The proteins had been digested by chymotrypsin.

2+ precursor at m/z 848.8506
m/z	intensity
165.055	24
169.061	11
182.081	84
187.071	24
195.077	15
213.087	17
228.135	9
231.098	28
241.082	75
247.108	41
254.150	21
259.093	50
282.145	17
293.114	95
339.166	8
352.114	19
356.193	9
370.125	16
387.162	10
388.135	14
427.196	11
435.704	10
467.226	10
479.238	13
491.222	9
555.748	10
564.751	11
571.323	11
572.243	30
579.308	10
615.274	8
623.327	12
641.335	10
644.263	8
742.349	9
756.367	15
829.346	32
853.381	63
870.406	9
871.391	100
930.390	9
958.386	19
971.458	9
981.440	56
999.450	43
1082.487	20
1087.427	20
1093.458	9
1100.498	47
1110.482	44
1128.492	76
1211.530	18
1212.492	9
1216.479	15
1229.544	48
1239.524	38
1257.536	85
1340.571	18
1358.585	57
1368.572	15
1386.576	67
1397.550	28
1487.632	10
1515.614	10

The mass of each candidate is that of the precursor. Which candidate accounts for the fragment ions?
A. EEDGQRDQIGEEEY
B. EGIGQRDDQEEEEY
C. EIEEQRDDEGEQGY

Candidate B, EGIGQRDDQEEEEY.

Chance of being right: 99%
Peaks accounted for:
- y1, 182.08
- y11, 1397.55
- b2, 187.07
- b6, 641.34
- b7, 756.37
- b8, 871.39
- b9, 999.45
- b10, 1128.49
- b10++, 564.75
- b11, 1257.54
- b12, 1386.58
- b13, 1515.61
- y2-H2O, 293.11
- b2-H2O, 169.06
- b3-H2O, 282.15
- b4-H2O, 339.17
- b5-H2O, 467.23
- b6-H2O, 623.33
- b8-H2O, 853.38
- b8-H2O++, 427.20
- b9-H2O, 981.44
- b9-H2O++, 491.22
- b10-H2O, 1110.48
- b10-H2O++, 555.75
- b11-H2O, 1239.52
- b12-H2O, 1368.57
- a9, 971.46
- a10, 1100.50
- a11, 1229.54
- a12, 1358.59
- a13, 1487.63
- int GIG, 228.14
- int EE-CO, 231.10
- int EE-H2O, 241.08
- int EE, 259.09
- int GIGQ, 356.19
- int EEE-H2O, 370.13
- int RDD, 387.16
- int EEE, 388.14